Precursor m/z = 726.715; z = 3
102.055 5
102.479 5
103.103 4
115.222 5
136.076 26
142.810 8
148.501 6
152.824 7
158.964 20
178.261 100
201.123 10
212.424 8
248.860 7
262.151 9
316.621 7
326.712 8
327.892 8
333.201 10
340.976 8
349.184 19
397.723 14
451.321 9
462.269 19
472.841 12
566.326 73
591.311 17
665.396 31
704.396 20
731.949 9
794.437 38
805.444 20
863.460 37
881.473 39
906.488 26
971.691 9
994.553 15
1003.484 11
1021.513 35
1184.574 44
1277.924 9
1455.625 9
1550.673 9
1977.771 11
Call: [TMTpro]-NFVESLYDTTLELSSR - 99%
Calculated monoisotopic mass: 2177.1177 Da
Intensity explained: 61%
From protein: Protein furry homolog (Fry, E9Q8I9)
Measured neutral mass: 2177.123 Da
Order not fixed by the main ion series: N1-F2, S15-R16
Fragment matches: imm(E) (102.055), imm(Y) (136.076), int SL (201.123), y_2 (262.151), y_3 (349.184), y_4 (462.269), b_2 (566.326), y_5 (591.311), b_3 (665.396), y_6 (704.396), b_4 (794.437), y_7 (805.444), b_5-H2O (863.460), b_5 (881.473), y_8 (906.488), b_6 (994.553), y_9 (1021.513), y_10 (1184.574)

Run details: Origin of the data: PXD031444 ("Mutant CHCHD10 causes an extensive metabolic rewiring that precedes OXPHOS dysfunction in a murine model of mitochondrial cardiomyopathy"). This one is from Mus musculus. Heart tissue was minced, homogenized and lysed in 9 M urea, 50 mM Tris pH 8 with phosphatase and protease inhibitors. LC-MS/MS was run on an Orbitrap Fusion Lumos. The sample: material: heart. Enzymatic digestion was performed using trypsin. How were the spectra acquired? On Orbitrap Fusion Lumos, using HCD.